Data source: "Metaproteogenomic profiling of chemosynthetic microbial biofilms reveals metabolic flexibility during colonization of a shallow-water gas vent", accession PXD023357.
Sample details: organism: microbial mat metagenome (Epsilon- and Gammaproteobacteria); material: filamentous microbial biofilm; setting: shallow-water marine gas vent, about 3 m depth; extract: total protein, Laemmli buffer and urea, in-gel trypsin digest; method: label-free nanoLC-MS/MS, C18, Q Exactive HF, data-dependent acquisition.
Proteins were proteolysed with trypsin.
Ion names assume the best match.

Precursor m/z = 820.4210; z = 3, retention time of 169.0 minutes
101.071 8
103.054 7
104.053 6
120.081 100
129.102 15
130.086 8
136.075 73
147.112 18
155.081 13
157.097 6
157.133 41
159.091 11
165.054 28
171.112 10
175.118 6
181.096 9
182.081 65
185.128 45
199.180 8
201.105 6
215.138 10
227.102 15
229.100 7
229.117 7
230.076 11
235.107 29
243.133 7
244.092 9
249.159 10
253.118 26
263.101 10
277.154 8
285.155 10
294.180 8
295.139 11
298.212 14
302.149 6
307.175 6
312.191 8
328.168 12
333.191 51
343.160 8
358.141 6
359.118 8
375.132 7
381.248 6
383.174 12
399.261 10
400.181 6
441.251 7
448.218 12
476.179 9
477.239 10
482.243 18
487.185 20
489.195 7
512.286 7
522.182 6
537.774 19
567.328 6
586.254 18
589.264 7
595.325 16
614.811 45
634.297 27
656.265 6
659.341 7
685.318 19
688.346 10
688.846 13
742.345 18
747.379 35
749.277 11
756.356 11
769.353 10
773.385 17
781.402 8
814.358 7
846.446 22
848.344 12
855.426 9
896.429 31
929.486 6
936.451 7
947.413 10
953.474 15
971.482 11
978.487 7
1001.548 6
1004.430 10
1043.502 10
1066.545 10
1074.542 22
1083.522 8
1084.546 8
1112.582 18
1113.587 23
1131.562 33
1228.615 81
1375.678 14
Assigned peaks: no assignments
Match: none found